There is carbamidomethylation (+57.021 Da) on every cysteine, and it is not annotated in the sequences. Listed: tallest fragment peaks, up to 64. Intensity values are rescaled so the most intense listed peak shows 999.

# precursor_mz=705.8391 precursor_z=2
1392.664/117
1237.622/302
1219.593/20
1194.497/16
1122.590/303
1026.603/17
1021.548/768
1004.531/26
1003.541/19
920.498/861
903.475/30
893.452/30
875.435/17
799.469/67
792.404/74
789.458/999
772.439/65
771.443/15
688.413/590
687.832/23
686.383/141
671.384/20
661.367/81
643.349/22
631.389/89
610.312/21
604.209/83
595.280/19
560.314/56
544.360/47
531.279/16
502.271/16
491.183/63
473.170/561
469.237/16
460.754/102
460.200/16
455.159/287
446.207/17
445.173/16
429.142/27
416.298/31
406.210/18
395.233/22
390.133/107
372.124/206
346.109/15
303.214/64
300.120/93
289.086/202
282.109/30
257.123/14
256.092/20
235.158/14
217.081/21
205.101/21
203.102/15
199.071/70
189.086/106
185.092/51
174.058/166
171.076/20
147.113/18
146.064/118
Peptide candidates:
- (ac)-MDTTMTGSQIRK 99%
Modifications: acetylation on the N-terminus; Molecular formula: C56H99N17O21S2; Error: -0.5 ppm; Cleavages seen: 11 of 11; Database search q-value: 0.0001; Protein's organism: Trichoplusia ni; Neutral mass: 1409.664 Da; Order taken from the database: none
Explained peaks: 146.064: a1 | 147.113: y1 | 174.058: b1 | 185.092: internal-TT-18 | 189.086: internal-DT-28 | 199.071: internal-DT-18 | 203.102: internal-TT | 217.081: internal-DT | 289.086: b2 | 303.214: y2 | 372.124: b3-18 | 390.133: b3 | 395.233: y7(2+) | 416.298: y3 | 460.754: y8(2+) | 473.170: b4-18 | 491.183: b4 | 502.271: y9-18(2+) | 544.360: y4 | 604.209: b5-18 | 610.312: y11-18(2+) | 631.389: y5 | 671.384: y6-17 | 688.413: y6 | 771.443: y7-18 | 772.439: y7-17 | 789.458: y7 | 903.475: y8-17 | 920.498: y8 | 1003.541: y9-18 | 1021.548: y9 | 1122.590: y10 | 1237.622: y11

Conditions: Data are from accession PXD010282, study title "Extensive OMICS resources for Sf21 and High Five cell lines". Organisms in this study: Spodoptera frugiperda and Trichoplusia ni. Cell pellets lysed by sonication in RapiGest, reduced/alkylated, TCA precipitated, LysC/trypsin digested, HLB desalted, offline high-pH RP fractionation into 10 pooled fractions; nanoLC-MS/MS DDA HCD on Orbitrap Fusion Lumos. Recorded for this sample: strain: High Five; material: cells; extract: tryptic peptides, high pH reversed-phase prefractionated; method: MaxQuant Andromeda peak list, HCD FTMS. The protease here was trypsin. Multiply charged fragments may be listed at their singly charged m/z, since the data were charge-deconvoluted.